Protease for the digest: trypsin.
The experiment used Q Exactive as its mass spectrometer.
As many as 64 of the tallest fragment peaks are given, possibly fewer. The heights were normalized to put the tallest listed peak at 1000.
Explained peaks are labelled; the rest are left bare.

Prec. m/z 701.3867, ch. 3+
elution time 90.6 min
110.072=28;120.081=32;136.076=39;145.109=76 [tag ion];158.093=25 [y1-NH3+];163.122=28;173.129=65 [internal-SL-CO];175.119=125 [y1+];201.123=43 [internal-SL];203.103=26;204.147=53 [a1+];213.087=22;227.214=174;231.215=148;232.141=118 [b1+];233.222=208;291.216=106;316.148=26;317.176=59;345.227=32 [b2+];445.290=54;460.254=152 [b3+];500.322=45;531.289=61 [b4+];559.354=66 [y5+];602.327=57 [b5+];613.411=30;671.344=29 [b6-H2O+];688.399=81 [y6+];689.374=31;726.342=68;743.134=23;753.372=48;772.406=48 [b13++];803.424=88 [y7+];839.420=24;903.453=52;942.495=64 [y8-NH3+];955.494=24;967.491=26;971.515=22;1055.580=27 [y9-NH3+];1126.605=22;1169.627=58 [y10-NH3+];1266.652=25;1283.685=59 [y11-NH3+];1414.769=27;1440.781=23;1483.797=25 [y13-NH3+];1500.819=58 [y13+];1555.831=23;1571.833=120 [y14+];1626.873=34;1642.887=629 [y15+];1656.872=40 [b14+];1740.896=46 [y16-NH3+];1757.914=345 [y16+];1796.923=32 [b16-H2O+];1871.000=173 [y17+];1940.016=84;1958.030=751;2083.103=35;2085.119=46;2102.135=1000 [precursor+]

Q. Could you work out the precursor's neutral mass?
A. The expression (m/z − 1.00728) × 3 evaluates to 2101.138 Da.

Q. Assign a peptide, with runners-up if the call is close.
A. [iTRAQ4plex]-SIDAASLNNLRDELASIR, very likely, 90%

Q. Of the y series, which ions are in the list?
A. y1, y5, y6, y7, y13, y14, y15, y16 and y17.